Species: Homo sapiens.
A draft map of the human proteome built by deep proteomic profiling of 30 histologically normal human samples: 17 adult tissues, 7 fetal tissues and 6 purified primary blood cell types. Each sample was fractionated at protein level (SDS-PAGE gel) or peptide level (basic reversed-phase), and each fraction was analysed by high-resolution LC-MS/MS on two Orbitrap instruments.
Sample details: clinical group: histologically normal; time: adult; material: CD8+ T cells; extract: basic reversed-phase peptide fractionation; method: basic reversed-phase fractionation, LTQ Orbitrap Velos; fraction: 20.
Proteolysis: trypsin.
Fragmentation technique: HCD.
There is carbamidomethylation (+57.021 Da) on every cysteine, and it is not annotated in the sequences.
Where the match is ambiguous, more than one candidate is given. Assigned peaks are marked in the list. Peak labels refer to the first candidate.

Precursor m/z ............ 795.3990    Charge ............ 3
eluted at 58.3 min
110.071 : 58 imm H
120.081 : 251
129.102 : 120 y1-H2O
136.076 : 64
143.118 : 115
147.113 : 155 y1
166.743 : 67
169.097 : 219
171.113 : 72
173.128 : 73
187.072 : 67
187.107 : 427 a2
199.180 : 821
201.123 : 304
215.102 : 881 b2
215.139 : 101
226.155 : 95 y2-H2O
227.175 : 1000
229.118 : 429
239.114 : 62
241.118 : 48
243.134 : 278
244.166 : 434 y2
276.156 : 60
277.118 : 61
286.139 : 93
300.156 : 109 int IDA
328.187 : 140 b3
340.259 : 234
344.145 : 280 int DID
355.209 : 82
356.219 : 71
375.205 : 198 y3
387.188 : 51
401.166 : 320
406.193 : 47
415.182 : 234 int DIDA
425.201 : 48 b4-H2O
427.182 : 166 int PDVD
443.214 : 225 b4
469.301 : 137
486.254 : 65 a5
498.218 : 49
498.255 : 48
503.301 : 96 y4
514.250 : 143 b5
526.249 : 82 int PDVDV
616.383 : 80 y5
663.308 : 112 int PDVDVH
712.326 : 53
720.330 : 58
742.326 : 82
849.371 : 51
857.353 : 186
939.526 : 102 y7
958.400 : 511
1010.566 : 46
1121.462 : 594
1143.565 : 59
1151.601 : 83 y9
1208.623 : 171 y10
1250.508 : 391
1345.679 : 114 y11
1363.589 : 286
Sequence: VDIDAPDVDVHGPDWHLKMPK
Est. probability: 70%
Runners-up: VDIN[Deamidated]APDVDVHGPDWHLKMPK 20%
The evidence is split between these peptides.
Measured neutral mass: 2383.175 Da